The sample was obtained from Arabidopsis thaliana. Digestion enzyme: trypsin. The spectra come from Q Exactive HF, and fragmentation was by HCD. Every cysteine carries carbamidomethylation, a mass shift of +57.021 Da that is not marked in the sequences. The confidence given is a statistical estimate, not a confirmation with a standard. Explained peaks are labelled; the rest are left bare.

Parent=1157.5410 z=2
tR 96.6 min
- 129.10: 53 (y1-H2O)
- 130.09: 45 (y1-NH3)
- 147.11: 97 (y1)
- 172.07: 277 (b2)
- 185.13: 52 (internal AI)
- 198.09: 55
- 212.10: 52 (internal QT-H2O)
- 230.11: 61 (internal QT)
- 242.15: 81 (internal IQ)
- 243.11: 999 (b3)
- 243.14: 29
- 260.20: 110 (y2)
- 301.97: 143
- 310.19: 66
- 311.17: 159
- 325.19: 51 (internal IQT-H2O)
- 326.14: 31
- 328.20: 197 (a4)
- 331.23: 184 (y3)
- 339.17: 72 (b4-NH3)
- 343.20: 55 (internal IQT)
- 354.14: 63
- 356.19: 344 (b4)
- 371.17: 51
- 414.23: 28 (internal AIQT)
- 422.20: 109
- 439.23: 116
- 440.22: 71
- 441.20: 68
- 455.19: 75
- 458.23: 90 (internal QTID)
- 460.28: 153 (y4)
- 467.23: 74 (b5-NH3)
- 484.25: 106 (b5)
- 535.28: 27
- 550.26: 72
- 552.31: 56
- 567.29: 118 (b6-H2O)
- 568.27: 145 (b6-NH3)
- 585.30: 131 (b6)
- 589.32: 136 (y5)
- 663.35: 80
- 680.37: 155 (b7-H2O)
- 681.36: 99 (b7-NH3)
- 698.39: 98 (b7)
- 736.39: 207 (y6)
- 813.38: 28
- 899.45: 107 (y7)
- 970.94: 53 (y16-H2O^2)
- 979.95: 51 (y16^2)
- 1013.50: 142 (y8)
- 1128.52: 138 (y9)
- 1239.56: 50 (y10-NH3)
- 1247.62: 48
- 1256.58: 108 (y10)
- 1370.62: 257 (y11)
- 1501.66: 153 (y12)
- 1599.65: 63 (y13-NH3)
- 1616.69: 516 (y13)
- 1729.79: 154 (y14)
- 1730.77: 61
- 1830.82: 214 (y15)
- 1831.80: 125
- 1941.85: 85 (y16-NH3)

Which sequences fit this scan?
GNAIQTIDMNQDNYFEEALK [99%]

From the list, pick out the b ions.
b2, b3, b4, b5, b6 and b7.

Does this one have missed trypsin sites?
No.

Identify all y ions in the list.
y1, y2, y3, y4, y5, y6, y7, y8, y9, y10, y11, y12, y13, y14, y15 and y16.